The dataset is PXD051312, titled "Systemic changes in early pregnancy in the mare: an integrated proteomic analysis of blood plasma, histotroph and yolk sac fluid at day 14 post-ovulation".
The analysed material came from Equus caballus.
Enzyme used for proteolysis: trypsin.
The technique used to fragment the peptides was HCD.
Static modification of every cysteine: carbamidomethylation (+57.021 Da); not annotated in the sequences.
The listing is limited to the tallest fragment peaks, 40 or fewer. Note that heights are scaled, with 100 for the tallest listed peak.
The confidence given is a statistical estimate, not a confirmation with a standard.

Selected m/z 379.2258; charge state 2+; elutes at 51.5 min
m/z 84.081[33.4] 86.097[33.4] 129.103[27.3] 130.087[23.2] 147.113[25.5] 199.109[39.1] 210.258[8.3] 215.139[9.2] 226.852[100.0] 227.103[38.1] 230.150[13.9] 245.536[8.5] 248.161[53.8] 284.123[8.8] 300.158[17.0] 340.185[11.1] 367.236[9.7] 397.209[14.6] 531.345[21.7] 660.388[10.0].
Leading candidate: PELGITK
Confidence: secure, 99%
Modifications: none; Molecular formula: C34H60N8O11; Theoretical neutral mass: 756.4382 Da; Mass error: -1.5 ppm; Intensity explained: 73%; Backbone bonds with an ion: 6 of 6; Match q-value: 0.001; Measured neutral mass: 756.437 Da; Order not shown by the fragments: none
Identified fragments: 147.113 y1 | 248.161 y2 | 531.345 y5 | 660.388 y6 | 227.103 b2 | 340.185 b3 | 397.209 b4 | 129.103 y1-H2O | 130.087 y1-NH3 | 230.150 y2-H2O | 199.109 a2 | 215.139 int(IT) | 300.158 int(ELG) | 84.081 K-NH3 immonium | 86.097 L/I immonium